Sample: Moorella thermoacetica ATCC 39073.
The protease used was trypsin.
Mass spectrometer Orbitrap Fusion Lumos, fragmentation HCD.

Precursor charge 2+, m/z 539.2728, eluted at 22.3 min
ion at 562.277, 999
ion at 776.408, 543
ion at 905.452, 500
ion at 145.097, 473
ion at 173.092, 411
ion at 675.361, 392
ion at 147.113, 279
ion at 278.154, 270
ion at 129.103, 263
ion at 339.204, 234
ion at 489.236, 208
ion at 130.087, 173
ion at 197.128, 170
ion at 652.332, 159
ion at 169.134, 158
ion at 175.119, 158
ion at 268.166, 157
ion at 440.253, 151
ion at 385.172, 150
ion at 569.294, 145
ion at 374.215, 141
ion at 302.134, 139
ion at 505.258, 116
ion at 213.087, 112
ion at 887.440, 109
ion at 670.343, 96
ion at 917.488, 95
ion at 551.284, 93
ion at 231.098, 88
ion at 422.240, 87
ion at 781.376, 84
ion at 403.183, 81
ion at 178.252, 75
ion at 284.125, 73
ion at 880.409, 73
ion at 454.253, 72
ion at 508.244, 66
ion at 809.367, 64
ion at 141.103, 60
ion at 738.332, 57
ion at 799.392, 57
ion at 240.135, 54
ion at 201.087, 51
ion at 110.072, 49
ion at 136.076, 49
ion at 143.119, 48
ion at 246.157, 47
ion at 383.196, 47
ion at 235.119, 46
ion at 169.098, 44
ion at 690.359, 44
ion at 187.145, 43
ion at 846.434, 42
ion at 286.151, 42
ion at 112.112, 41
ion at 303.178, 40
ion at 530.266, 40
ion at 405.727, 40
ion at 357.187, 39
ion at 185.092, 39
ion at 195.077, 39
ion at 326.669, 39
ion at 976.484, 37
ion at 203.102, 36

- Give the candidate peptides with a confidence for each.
  TAETIGMAQR
Reliability: 0.99
Lower-ranked matches: none close

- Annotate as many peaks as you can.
  175.119 is y1, 303.178 is y2, 374.215 is y3, 505.258 is y4, 562.277 is y5, 675.361 is y6, 776.408 is y7, 905.452 is y8, 976.484 is y9, 173.092 is b2, 302.134 is b3, 403.183 is b4, 286.151 is y2-NH3, 357.187 is y3-NH3, 887.440 is y8-H2O, 284.125 is b3-H2O, 385.172 is b4-H2O, 145.097 is a2, 530.266 is precursor-H2O(2+), 201.087 is internal-AE, 203.102 is internal-ET-CO, 213.087 is internal-ET-H2O, 231.098 is internal-ET

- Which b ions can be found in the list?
  b2, b3 and b4.